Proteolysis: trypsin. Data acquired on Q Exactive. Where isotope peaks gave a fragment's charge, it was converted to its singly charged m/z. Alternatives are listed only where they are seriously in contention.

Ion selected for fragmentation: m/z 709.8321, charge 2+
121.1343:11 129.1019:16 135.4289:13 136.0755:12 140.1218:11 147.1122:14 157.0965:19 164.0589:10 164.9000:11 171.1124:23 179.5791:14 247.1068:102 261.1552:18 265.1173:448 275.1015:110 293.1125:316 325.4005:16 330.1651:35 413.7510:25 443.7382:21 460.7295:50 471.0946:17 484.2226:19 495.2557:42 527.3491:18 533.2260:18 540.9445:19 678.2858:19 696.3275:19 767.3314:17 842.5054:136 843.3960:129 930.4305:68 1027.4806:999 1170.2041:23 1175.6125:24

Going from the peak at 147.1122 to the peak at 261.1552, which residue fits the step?
The step is 114.0430; asparagine (N) has residue mass 114.0429 and matches it.

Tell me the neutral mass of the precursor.
1417.650 Da, the result of (m/z minus 1.00728) times 2.

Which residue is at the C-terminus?
The residue is lysine (K).

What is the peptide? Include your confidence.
{"EYVPSFNSYANK": "99%"}

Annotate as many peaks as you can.
147.11 y1; 261.16 y2; 495.26 y4; 696.33 y6; 843.40 y7; 930.43 y8; 1027.48 y9; 293.11 b2; 129.10 y1-H2O; 275.10 b2-H2O; 265.12 a2; 136.08 immonium Y

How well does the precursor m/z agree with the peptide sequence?
The deviation from the calculated m/z of 709.8330 is -1.2 ppm.

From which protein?
Putative cell division related protein; 50012-47994 (F24K9.12, Q9CAY2), residues 102 to 113; number of other genes with the same peptide: 3.